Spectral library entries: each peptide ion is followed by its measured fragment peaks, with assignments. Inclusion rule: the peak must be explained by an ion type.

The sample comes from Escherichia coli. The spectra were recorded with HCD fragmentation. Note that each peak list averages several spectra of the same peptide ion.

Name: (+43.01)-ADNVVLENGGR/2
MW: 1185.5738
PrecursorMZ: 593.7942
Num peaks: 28
115.050 214 b1
158.093 29 y1-NH3
175.119 117 y1
186.123 65 internal NV-CO
214.120 32 internal NV
230.077 289 b2
283.104 42 internal ENG-H2O
289.162 41 y3
301.115 200 internal ENG
316.125 84 a3
329.146 37 internal DNV
344.120 425 b3
386.175 36 y4-NH3
403.204 198 y4
415.193 119 a4
426.162 27 b4-NH3
443.186 291 b4
514.235 35 y5-H2O
532.247 243 y5
542.256 40 b5
628.302 31 y6-NH3
645.329 680 y6
726.394 27 y7-H2O
727.376 45 y7-NH3
744.400 999 y7
843.470 111 y8
957.513 34 y9
1072.535 64 y10
Conf.: very strong

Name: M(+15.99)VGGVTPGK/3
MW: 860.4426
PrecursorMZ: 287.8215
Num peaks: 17
104.053 402 immonium M
129.102 488 y1-H2O
130.086 304 y1-NH3
147.112 750 y1
183.112 27 b2-CH4SO
186.122 64 y2-H2O
204.136 216 y2
283.175 75 y3-H2O
297.154 41 b4-CH4SO
301.186 999 y3
315.165 86 internal GGVT
384.225 28 y4-H2O
402.233 132 y4
558.321 50 y6
597.333 44 y7-H2O
615.344 591 y7
714.413 120 y8
Conf.: very strong

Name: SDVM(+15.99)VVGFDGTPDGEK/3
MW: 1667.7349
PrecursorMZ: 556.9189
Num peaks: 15
203.066 76 b2
302.134 829 b3
333.176 178 y3
399.150 80 internal PDGE
527.242 63 y5-H2O
545.259 999 y5
703.325 232 y7
818.349 124 y8
819.364 63 y8 isotope
965.412 141 y9
1004.429 65 y10-H2O
1022.443 597 y10
1103.506 81 y11-H2O
1121.508 532 y11
1220.567 174 y12
Conf.: very strong

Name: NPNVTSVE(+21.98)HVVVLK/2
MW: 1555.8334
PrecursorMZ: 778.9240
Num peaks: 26
110.071 703 immonium H
129.102 340 y1-H2O
130.087 179 y1-NH3
147.113 450 y1
184.108 88 a2
195.076 92 b2-NH3
199.144 69 internal VV
201.124 52 internal VT
212.103 308 b2
260.197 189 y2
309.119 75 b3-NH3
326.145 71 b3
359.266 84 y3
458.336 50 y4
492.214 113 b9-NH3²⁺
500.727 999 b9²⁺
541.750 56 b10-NH3²⁺
550.261 335 b10²⁺
599.794 135 b11²⁺
835.390 60 a8
863.387 590 b8
1000.447 156 b9
1031.590 63 y9
1132.633 174 y10
1231.707 82 y11
1345.753 66 y12
Conf.: very strong